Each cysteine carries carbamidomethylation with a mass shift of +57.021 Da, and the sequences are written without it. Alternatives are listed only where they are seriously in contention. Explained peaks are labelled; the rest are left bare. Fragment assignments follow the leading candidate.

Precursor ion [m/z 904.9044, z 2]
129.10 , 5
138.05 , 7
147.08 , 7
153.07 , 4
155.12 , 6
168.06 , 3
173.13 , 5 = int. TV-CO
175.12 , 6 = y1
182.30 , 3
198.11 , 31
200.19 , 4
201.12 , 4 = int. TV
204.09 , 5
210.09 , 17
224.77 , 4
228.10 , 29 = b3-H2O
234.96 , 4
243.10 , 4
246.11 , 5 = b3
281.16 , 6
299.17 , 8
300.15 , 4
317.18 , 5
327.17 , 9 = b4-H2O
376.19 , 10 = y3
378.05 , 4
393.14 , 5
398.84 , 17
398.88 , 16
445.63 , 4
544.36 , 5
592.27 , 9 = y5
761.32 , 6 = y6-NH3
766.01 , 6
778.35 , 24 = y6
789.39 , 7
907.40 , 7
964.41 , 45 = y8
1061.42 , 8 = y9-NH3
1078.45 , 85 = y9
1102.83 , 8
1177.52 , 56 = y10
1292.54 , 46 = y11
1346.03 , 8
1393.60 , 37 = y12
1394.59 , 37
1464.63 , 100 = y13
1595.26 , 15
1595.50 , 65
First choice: GSTVATDVNGEWSESNR [high, 99%]
Molecular formula: C73H113N23O31
Precursor error: -1.7 ppm
Explained intensity: 59%
Bond coverage: 11 of 16
Measured neutral mass: 1807.794 Da

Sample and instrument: Taxon: Schistosoma mansoni. Recorded for this sample: material: esophageal fragment of adult worm; time: adult, 45 days after mouse infection. The peptides result from digestion with trypsin. For these measurements the instrument was Q Exactive HF.